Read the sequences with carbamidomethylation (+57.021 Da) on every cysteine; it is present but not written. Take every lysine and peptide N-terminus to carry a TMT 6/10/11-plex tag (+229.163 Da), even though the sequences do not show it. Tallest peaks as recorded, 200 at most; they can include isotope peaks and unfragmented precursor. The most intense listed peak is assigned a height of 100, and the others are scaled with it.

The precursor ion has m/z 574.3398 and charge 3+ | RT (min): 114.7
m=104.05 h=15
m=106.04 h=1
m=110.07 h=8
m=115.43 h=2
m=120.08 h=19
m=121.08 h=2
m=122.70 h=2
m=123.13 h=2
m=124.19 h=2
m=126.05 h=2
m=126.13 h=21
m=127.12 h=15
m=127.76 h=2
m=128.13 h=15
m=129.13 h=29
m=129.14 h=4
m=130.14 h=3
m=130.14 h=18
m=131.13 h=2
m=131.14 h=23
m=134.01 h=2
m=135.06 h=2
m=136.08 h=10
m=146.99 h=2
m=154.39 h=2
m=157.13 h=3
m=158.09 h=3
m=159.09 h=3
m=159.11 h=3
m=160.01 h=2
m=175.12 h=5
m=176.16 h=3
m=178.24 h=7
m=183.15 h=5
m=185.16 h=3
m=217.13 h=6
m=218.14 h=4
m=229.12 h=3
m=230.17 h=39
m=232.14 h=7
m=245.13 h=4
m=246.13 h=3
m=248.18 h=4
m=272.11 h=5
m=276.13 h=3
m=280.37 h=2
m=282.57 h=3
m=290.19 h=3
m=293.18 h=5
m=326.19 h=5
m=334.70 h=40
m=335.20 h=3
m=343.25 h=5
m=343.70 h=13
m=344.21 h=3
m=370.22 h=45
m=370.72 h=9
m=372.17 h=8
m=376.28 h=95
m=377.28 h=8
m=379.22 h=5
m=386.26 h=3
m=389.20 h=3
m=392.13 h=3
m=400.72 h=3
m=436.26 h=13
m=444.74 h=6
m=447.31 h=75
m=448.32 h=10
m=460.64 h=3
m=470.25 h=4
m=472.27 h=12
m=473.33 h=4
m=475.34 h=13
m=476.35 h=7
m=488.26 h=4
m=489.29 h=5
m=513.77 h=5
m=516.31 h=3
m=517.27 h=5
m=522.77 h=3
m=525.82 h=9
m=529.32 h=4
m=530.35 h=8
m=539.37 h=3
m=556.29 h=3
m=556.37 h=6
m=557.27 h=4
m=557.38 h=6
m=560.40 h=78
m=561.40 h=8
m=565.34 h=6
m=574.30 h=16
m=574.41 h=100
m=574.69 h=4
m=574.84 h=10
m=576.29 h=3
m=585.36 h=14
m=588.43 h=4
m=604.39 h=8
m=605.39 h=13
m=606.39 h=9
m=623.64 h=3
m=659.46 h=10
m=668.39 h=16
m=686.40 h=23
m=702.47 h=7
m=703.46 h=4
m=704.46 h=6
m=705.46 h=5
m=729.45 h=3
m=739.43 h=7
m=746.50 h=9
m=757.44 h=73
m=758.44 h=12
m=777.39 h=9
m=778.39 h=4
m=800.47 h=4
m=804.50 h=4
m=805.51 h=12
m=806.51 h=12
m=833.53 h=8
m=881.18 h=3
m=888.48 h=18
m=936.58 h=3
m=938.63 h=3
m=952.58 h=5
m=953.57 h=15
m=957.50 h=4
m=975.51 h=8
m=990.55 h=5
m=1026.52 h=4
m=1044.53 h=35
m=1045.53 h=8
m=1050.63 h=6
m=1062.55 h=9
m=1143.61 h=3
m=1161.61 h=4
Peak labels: 376.28 -> y1+ +K; 447.31 -> y2+ +A; 560.40 -> y3+ +L; 659.46 -> y4+ +V; 746.50 -> y5+ +S; 833.53 -> y6+ +S; 344.21 -> b1+ +N; 472.27 -> b2+ +Q; 585.36 -> b3+ +L; 686.40 -> b4+ +T; 757.44 -> b5+ +A; 888.48 -> b6+ +M; 975.51 -> b7+ +S; 1062.55 -> b8+ +S; 1161.61 -> b9+ +V; 668.39 -> b4-H2O+; 739.43 -> b5-H2O+; 957.50 -> b7-H2O+; 1044.53 -> b8-H2O+; 1143.61 -> b9-H2O+; 729.45 -> a5+; 104.05 -> Imm-M; 230.17 -> intact tag; 126.13 -> tag reporter; 127.12 -> tag reporter; 128.13 -> tag reporter; 129.13 -> tag reporter; 129.14 -> tag reporter; 130.14 -> tag reporter; 130.14 -> tag reporter; 131.13 -> tag reporter; 131.14 -> tag reporter; 377.28 -> y1+ 13C; 448.32 -> y2+ 13C; 561.40 -> y3+ 13C; 758.44 -> b5+ 13C; 1045.53 -> b8-H2O+ 13C
Putative peptide: NQLTAMSSVLAK [99%]
Calculated monoisotopic mass: 1719.9959 Da; Mass error: +1.0 ppm; From protein: Eukaryotic translation initiation factor 3 subunit A (EIF3A, A0ABI7WQT7); Protein's organism: Felis catus

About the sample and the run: The sample was obtained from Felis catus. Sample conditions: material: kidney medulla. Protease: trypsin. For these measurements the instrument was Orbitrap Fusion Lumos.